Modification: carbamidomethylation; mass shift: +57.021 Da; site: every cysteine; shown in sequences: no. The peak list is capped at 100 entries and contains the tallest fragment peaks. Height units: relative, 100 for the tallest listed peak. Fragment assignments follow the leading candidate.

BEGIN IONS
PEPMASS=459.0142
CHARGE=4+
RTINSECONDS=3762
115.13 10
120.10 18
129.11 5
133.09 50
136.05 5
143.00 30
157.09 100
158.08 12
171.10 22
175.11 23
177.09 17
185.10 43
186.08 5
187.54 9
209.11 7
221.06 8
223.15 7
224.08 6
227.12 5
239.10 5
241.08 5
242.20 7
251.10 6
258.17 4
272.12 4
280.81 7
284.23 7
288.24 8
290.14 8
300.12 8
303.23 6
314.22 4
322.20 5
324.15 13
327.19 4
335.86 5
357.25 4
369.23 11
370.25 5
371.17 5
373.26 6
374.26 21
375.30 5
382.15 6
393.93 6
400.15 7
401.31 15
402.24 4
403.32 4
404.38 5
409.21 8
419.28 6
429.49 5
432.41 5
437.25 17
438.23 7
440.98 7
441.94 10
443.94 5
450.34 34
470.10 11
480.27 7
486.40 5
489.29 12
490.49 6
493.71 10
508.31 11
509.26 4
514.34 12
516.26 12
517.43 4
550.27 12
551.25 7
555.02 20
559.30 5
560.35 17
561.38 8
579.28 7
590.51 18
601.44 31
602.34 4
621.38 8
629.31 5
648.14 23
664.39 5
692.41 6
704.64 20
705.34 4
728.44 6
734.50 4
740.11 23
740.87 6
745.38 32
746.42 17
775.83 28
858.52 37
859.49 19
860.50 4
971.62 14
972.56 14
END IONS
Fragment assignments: 175.11 (y1) | 303.23 (y2) | 374.26 (y3) | 489.29 (y4) | 560.35 (y5) | 745.38 (y7) | 858.52 (y8) | 971.62 (y9) | 486.40 (y9++) | 555.02 (y10++) | 590.51 (y11++) | 648.14 (y12++) | 704.64 (y13++) | 470.10 (y13+++) | 740.11 (y14++) | 493.71 (y14+++) | 775.83 (y15++) | 185.10 (b2) | 284.23 (b3) | 357.25 (y3-NH3) | 157.09 (a2 or y1-H2O) | 375.30 (y3 iso1) | 490.49 (y4 iso1) | 561.38 (y5 iso1) | 746.42 (y7 iso1) | 859.49 (y8 iso1)
Possible peptides:
1. AIVAALDAHIIGQADAKR (confident)
Monoisotopic mass: 1832.0268 Da
Precursor mass error: +0.5 ppm
Share of listed intensity explained: 44%
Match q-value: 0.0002
Measured neutral mass: 1832.028 Da

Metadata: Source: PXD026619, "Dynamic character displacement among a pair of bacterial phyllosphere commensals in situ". Species in the dataset: Rhizobium sp. Leaf68 and Sphingomonas sp. Leaf257. Digestion enzyme: trypsin. Acquisition details: instrument Orbitrap Fusion, fragmentation HCD. Low-resolution MS/MS; allow 0.5 m/z on fragment masses.